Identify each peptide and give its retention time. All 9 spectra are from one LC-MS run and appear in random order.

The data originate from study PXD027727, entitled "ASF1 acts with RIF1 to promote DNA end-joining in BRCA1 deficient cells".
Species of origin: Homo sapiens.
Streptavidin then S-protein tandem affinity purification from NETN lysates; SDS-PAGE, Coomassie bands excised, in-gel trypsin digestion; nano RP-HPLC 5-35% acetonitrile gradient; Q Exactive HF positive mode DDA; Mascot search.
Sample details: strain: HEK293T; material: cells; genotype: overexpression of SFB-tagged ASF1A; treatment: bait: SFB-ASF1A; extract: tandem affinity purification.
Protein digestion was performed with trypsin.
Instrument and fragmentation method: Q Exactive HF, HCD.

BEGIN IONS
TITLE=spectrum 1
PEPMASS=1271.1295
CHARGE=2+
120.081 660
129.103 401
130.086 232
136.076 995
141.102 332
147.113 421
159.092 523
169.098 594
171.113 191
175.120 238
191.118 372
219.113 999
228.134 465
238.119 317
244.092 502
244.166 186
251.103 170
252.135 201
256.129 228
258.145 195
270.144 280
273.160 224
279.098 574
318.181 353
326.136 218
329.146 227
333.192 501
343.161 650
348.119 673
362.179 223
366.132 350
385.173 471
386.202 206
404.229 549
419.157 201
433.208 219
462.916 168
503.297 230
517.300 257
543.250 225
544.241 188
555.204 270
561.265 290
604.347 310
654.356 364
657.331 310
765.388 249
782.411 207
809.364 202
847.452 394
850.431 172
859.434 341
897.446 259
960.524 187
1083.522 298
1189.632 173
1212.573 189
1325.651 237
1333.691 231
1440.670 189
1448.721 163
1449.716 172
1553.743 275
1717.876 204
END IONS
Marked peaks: [(120.081, "immonium F"), (129.103, "y1-H2O"), (130.086, "y1-NH3"), (147.113, "y1"), (159.092, "immonium W"), (191.118, "a2"), (219.113, "b2"), (258.145, "y2-NH3"), (318.181, "b3"), (329.146, "int. DVN"), (343.161, "int. VQD"), (386.202, "y3-H2O"), (517.300, "y4"), (543.250, "b5-H2O"), (544.241, "b5-NH3"), (561.265, "b5"), (654.356, "y5"), (765.388, "y6-NH3"), (782.411, "y6"), (897.446, "y7"), (1083.522, "y8"), (1212.573, "y9"), (1325.651, "y10"), (1440.670, "y11"), (1553.743, "y12")]
First choice: FAVQDVNDVLDLEWDQHLEQK
Match probability: 90%
Other contenders: none in contention
Retention time: 64.8 min

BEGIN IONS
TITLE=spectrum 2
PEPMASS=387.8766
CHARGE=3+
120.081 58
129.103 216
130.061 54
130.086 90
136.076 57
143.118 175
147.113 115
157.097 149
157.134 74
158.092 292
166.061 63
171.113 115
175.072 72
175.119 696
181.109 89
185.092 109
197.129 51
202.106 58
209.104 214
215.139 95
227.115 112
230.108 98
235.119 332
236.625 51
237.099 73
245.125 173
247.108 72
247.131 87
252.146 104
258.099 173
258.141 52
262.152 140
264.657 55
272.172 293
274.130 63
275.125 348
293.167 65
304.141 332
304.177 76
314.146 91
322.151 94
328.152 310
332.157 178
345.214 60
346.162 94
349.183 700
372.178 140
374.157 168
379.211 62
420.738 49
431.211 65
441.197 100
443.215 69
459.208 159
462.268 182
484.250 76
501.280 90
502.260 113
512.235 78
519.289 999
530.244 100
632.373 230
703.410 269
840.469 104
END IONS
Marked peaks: [(143.118, "int. LG-CO"), (157.097, "a2"), (158.092, "y1-NH3"), (171.113, "int. LG"), (175.072, "int. SS"), (175.119, "y1"), (181.109, "int. HA-CO"), (185.092, "b2"), (209.104, "int. HA"), (230.108, "b4²⁺"), (235.119, "int. PH"), (245.125, "y2-NH3"), (247.131, "int. HH-CO"), (262.152, "y2"), (275.125, "int. HH"), (304.141, "b3-H2O"), (322.151, "b3"), (332.157, "y3-NH3"), (346.162, "int. HHA"), (349.183, "y3"), (372.178, "int. PHH"), (379.211, "int. HALG"), (420.738, "y8²⁺"), (441.197, "b4-H2O"), (443.215, "int. PHHA"), (459.208, "b4"), (462.268, "y4"), (501.280, "y5-H2O"), (502.260, "y5-NH3"), (512.235, "b5-H2O"), (519.289, "y5"), (530.244, "b5"), (632.373, "y6"), (703.410, "y7"), (840.469, "y8")]
First choice: SPHHALGLSSR
Match probability: 99%
Other contenders: none in contention
Retention time: 15.5 min

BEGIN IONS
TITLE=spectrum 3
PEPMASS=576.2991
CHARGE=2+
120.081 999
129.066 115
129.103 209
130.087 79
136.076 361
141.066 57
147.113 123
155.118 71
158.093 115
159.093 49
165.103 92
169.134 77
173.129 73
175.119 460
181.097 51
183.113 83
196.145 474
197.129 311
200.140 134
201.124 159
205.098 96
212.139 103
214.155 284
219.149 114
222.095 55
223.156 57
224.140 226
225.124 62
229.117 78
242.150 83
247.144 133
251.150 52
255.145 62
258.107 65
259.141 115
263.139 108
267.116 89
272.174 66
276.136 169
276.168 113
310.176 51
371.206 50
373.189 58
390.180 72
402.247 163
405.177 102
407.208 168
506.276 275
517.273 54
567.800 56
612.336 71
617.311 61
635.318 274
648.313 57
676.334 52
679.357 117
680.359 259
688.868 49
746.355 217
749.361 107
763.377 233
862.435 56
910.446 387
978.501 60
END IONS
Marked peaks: [(120.081, "immonium F"), (158.093, "y1-NH3"), (175.119, "y1"), (201.124, "int. EV-CO"), (214.155, "a2"), (224.140, "b2-H2O"), (225.124, "b2-NH3"), (229.117, "int. EV"), (242.150, "b2"), (258.107, "int. QE"), (259.141, "y2-NH3"), (276.136, "int. FQ"), (276.168, "y2"), (371.206, "b3-H2O"), (373.189, "y6-H2O²⁺"), (390.180, "y3-NH3"), (405.177, "int. FQE"), (407.208, "y3"), (506.276, "y4"), (517.273, "b4"), (617.311, "y5-H2O"), (635.318, "y5"), (746.355, "y6-NH3"), (763.377, "y6"), (910.446, "y7")]
First choice: QLFQEVMTR
Match probability: 99%
Other contenders: none in contention
Retention time: 45.0 min

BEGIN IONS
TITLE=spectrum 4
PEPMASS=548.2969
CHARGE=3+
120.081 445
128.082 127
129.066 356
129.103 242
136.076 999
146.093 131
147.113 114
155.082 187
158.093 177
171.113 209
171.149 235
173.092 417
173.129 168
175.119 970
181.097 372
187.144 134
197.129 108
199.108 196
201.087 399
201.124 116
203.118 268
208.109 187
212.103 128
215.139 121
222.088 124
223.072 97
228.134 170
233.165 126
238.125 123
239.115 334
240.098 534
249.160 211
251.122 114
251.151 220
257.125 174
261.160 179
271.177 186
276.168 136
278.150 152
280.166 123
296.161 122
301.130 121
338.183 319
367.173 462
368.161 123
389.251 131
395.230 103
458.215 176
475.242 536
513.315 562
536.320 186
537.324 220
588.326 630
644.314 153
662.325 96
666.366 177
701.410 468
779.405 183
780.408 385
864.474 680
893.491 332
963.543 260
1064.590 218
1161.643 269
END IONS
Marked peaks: [(136.076, "immonium Y"), (158.093, "y1-NH3"), (171.113, "int. PT-CO"), (173.129, "int. TV-CO"), (175.119, "y1"), (181.097, "int. PT-H2O"), (199.108, "int. PT"), (201.124, "int. TV"), (238.125, "y3²⁺"), (239.115, "b2-H2O"), (240.098, "b2-NH3"), (251.151, "int. LH"), (257.125, "b2"), (278.150, "int. PPT-H2O"), (296.161, "int. PPT"), (301.130, "int. HY"), (338.183, "y2"), (367.173, "b3-H2O"), (368.161, "b3-NH3"), (395.230, "int. PPTV"), (458.215, "y3-NH3"), (475.242, "y3"), (588.326, "y4"), (662.325, "b6-H2O"), (701.410, "y5"), (779.405, "b7"), (864.474, "y6"), (963.543, "y7"), (1064.590, "y8"), (1161.643, "y9")]
First choice: QQQPPTVYLLHYR
Match probability: 99%
Other contenders: none in contention
Retention time: 45.7 min

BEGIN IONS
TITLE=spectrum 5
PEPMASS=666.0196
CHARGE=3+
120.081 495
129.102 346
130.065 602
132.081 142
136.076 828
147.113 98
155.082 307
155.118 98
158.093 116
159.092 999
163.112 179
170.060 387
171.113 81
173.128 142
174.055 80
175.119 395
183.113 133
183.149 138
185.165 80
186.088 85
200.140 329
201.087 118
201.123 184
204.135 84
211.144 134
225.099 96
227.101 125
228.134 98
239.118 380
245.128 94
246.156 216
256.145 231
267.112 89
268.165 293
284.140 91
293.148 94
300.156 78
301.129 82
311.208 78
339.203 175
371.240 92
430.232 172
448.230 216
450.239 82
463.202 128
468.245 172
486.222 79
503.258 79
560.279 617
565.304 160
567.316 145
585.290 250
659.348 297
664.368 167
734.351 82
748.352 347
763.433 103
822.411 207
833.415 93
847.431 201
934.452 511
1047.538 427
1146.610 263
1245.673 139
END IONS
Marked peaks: [(136.076, "immonium Y"), (158.093, "y1-NH3"), (159.092, "immonium W"), (175.119, "y1"), (256.145, "a2"), (268.165, "int. PGL"), (284.140, "b2"), (293.148, "y4²⁺"), (300.156, "int. AEV"), (339.203, "int. PGLA"), (448.230, "y3"), (468.245, "int. PGLAE"), (567.316, "int. PGLAEV"), (585.290, "y4"), (748.352, "y5"), (934.452, "y7"), (1047.538, "y8"), (1146.610, "y9"), (1245.673, "y10")]
First choice: WPPGLAEVVLSVYHSWR
Match probability: 99%
Other contenders: none in contention
Retention time: 76.7 min

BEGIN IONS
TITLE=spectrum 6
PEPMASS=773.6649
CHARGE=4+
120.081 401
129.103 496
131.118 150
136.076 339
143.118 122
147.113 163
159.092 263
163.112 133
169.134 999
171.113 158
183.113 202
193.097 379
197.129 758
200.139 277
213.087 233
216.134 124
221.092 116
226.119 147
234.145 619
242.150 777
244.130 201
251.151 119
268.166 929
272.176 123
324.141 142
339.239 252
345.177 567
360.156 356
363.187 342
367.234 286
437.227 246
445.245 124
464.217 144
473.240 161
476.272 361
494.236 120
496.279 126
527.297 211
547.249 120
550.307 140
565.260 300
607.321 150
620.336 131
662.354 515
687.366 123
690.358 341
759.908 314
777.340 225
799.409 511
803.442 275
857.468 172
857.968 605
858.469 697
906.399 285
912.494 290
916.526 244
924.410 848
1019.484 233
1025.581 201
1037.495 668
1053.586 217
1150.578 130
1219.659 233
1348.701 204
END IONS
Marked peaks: [(120.081, "immonium F"), (129.103, "y1-H2O"), (136.076, "immonium Y"), (143.118, "int. VA-CO"), (147.113, "y1"), (159.092, "immonium W"), (169.134, "int. VP-CO"), (171.113, "int. VA"), (193.097, "a2"), (197.129, "int. VP"), (213.087, "int. PD"), (216.134, "y2-H2O"), (221.092, "b2"), (234.145, "y2"), (242.150, "int. LQ"), (244.130, "int. DK"), (251.151, "int. HI"), (268.166, "int. PVA"), (345.177, "y3-H2O"), (360.156, "int. PDF"), (363.187, "y3"), (367.234, "int. VPVA"), (437.227, "int. IHW"), (464.217, "b4"), (473.240, "int. PDFI"), (476.272, "y4"), (496.279, "int. PVAVE"), (547.249, "b5-H2O"), (565.260, "b5"), (662.354, "y5"), (759.908, "y13²⁺"), (777.340, "b7"), (799.409, "y6"), (857.968, "y15²⁺"), (858.469, "y15²⁺ M+1"), (906.399, "b8-H2O"), (912.494, "y7"), (924.410, "b8"), (1019.484, "b9-H2O"), (1025.581, "y8"), (1037.495, "b9"), (1150.578, "b10"), (1219.659, "y10"), (1348.701, "y11")]
First choice: GYDKTPDFILQVPVAVEGHIIHWIESK
Match probability: 99%
Other contenders: none in contention
Retention time: 77.0 min

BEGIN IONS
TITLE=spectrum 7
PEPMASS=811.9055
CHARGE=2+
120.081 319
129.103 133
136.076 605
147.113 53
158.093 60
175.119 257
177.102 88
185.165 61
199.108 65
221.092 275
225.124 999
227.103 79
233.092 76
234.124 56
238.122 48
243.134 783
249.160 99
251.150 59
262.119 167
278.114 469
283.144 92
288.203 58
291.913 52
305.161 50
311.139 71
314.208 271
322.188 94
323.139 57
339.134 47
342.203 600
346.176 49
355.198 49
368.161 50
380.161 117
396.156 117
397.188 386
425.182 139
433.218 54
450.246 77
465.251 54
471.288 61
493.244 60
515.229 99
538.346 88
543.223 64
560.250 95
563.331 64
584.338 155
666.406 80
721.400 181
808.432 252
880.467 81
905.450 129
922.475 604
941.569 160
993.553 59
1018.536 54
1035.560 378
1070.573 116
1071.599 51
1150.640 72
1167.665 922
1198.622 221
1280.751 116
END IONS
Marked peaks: [(120.081, "immonium F"), (136.076, "immonium Y"), (158.093, "y1-NH3"), (175.119, "y1"), (221.092, "b2"), (262.119, "int. GGF"), (278.114, "b3"), (305.161, "y2-NH3"), (322.188, "y2"), (368.161, "int. GFY"), (397.188, "a4"), (425.182, "b4"), (433.218, "y3-NH3"), (450.246, "y3"), (563.331, "y4"), (721.400, "y6"), (808.432, "y7"), (905.450, "y8-NH3"), (922.475, "y8"), (1018.536, "y9-NH3"), (1035.560, "y9"), (1198.622, "y10")]
First choice: YGGFYINSGTLQFR
Match probability: 99%
Other contenders: none in contention
Retention time: 57.3 min

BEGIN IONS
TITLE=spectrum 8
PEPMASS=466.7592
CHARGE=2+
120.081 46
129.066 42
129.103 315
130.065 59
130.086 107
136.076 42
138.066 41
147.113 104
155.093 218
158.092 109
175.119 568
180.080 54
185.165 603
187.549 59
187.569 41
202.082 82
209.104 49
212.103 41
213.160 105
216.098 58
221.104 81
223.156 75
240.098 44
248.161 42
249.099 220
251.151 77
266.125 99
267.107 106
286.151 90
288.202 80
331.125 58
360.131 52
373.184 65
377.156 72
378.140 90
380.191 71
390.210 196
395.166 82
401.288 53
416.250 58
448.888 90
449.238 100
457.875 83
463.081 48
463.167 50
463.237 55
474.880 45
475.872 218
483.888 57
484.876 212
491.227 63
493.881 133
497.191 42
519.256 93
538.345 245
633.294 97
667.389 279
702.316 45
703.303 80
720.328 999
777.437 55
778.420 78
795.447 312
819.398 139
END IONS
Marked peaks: [(158.092, "y1-NH3"), (175.119, "y1"), (249.099, "b2-NH3"), (266.125, "b2"), (288.202, "y2"), (377.156, "b3-H2O"), (378.140, "b3-NH3"), (380.191, "int. EHI"), (395.166, "b3"), (401.288, "y3"), (538.345, "y4"), (667.389, "y5"), (777.437, "y6-H2O"), (778.420, "y6-NH3"), (795.447, "y6")]
First choice: HQEHILR
Match probability: 99%
Other contenders: none in contention
Likely interfering peptide: LVSNESQR/2 at m/z 466.74, with b2 213.160, y3 390.210, y4 519.256, y5 633.294, y6 720.328, y7 819.398
Retention time: 12.7 min

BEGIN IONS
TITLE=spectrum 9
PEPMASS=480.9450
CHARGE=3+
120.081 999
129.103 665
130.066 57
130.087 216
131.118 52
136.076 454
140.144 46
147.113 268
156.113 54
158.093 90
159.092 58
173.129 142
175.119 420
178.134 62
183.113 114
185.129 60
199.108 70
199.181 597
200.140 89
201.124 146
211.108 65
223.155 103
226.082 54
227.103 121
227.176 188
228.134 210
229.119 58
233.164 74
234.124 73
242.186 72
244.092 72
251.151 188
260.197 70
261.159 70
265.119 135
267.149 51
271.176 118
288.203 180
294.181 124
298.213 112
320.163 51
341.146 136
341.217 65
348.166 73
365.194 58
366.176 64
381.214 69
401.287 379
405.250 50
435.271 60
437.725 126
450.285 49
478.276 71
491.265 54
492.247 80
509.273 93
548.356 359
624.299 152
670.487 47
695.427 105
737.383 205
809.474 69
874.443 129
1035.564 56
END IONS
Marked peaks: [(120.081, "immonium F"), (129.103, "y1-H2O"), (130.087, "y1-NH3"), (147.113, "y1"), (199.181, "a2"), (227.176, "b2"), (294.181, "y2"), (341.217, "int. LLN"), (365.194, "int. NLH"), (366.176, "int. HLD"), (381.214, "y3"), (437.725, "y7²⁺"), (478.276, "int. LNLH"), (491.265, "y4-H2O"), (492.247, "y4-NH3"), (509.273, "y4"), (624.299, "y5"), (737.383, "y6"), (874.443, "y7")]
First choice: LLLNLHLDQSFK
Match probability: 99%
Other contenders: none in contention
Likely interfering peptide: IKYPENFFLLR/3 at m/z 480.61, with y1 175.119, b2 242.186, y2 288.203, y3 401.287, b3 405.250, y4 548.356, y5 695.427, y8 1035.564
Retention time: 55.6 min